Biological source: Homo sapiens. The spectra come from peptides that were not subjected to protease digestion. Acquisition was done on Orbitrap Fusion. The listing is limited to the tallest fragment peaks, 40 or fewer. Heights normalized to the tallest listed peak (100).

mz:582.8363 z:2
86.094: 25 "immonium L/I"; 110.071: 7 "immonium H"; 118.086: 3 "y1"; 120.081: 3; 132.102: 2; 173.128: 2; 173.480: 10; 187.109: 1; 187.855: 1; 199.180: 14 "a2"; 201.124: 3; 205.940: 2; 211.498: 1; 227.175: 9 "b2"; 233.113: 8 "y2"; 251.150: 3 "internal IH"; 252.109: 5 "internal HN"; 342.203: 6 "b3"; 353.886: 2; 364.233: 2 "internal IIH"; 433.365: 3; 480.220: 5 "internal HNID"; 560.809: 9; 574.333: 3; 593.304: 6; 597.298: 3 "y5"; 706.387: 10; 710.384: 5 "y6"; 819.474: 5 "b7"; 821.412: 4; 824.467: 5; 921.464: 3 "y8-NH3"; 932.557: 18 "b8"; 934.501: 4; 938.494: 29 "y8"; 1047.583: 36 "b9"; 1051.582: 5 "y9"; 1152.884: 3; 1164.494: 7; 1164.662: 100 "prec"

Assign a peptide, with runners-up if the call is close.
ILDIIHNIDV
Match probability: 0.99
Other candidates: none close

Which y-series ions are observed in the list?
y1, y2, y5, y6, y8 and y9.

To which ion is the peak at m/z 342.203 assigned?
Identity of m/z 342.203: b3 - the first 3 residues (ILD), charge 1+.

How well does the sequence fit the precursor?
With a calculated m/z of 582.8348, the error comes to +2.6 ppm.